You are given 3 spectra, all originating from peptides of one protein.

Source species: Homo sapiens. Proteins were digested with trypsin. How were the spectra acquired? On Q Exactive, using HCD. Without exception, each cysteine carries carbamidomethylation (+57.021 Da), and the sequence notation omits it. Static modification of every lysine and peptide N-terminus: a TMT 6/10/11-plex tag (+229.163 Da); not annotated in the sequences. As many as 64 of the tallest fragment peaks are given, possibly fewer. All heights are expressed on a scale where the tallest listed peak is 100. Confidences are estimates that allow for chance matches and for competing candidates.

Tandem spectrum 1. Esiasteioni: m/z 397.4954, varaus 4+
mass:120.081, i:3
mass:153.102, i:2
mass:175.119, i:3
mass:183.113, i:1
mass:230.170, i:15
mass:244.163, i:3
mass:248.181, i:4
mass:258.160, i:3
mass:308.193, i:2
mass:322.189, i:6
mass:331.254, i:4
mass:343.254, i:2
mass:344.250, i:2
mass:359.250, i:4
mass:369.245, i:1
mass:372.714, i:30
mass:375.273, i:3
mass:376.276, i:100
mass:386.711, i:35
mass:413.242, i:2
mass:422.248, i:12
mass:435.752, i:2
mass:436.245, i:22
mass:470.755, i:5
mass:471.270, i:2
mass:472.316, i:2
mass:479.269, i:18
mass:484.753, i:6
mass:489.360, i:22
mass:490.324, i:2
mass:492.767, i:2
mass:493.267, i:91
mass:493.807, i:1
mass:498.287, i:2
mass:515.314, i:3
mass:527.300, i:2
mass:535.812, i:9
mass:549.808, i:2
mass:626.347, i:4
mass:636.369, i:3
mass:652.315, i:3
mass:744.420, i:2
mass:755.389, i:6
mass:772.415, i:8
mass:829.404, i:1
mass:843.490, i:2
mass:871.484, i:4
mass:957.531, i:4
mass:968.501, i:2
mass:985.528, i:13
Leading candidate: REQEVNILK
Confidence in the match: 0.99
Fragment ions: 376.276: y1, 489.360: y2, 515.314: b2, 258.160: b2^2, 322.189: b3^2, 772.415: b4, 386.711: b4^2, 871.484: b5, 436.245: b5^2, 985.528: b6, 493.267: b6^2, 549.808: b7^2, 359.250: y1-NH3, 498.287: b2-NH3, 626.347: b3-NH3, 755.389: b4-NH3, 968.501: b6-NH3, 484.753: b6-NH3^2, 744.420: a4, 843.490: a5, 957.531: a6, 230.170: tag ion

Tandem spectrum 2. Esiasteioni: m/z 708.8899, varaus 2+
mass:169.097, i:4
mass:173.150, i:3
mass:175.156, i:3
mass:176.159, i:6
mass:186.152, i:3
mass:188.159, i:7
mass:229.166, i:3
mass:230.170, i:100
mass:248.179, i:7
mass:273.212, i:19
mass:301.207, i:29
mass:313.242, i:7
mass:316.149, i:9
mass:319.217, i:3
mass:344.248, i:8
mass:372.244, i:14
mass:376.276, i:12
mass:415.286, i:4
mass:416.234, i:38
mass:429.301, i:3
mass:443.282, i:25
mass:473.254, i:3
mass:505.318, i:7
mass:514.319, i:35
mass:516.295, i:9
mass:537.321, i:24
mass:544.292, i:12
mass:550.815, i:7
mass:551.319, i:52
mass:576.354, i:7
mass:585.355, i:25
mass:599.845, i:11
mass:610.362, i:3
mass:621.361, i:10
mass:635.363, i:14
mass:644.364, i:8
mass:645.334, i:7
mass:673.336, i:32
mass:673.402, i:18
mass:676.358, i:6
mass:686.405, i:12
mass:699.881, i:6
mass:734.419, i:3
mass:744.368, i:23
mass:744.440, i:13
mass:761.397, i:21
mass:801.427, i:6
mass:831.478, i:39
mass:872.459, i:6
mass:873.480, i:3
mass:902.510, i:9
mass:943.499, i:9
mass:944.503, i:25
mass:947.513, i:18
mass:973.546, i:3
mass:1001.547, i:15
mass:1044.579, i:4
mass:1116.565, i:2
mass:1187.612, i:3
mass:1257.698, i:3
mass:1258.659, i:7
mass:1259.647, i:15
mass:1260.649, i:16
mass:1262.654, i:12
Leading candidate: ADGAEAKPAE
Confidence in the match: 0.99
Fragment ions: 316.149: y3, 673.402: y4, 744.440: y5, 873.480: y6, 1001.547: y8, 1116.565: y9, 301.207: b1, 416.234: b2, 473.254: b3, 544.292: b4, 673.336: b5, 744.368: b6, 551.319: b7^2, 599.845: b8^2, 635.363: b9^2, 273.212: a1, 516.295: a4, 699.881: p-H2O^2, 230.170: tag ion

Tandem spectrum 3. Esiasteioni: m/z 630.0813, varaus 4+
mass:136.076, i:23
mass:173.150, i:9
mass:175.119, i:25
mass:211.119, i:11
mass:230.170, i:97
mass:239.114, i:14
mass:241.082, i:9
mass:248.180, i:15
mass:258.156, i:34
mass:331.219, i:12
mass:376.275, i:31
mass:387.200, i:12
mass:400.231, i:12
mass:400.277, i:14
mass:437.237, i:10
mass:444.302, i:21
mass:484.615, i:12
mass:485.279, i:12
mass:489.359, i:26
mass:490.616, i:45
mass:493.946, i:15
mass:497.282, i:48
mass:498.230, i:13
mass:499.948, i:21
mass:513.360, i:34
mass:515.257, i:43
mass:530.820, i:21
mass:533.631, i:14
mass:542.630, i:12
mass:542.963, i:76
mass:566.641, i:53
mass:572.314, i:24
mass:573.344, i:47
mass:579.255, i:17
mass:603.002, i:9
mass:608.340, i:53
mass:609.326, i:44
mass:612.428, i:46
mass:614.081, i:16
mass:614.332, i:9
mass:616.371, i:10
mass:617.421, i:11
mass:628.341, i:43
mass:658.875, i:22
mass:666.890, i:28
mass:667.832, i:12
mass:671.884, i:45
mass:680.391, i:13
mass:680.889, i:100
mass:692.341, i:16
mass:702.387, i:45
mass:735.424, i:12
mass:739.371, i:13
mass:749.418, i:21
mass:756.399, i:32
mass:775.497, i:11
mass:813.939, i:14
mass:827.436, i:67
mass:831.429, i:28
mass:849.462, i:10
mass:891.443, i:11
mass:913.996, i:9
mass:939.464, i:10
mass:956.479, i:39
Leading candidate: TLEEEAKTHEAQIQEM(ox)R
Confidence in the match: 0.99
Fragment ions: 175.119: y1, 579.255: y4, 692.341: y5, 891.443: y7, 331.219: b1, 444.302: b2, 573.344: b3, 702.387: b4, 831.429: b5, 680.889: b8^2, 749.418: b9^2, 499.948: b9^3, 813.939: b10^2, 542.963: b10^3, 849.462: b11^2, 566.641: b11^3, 609.326: b12^3, 258.156: y2-CH4SO, 387.200: y3-CH4SO, 515.257: y4-CH4SO, 628.341: y5-CH4SO, 756.399: y6-CH4SO, 827.436: y7-CH4SO, 956.479: y8-CH4SO, 671.884: b8-H2O^2, 614.081: p-CH4SO^4, 230.170: tag ion, 614.332: p-CH4SO^4+i

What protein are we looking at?
Myosin-9 (MYH9, P35579).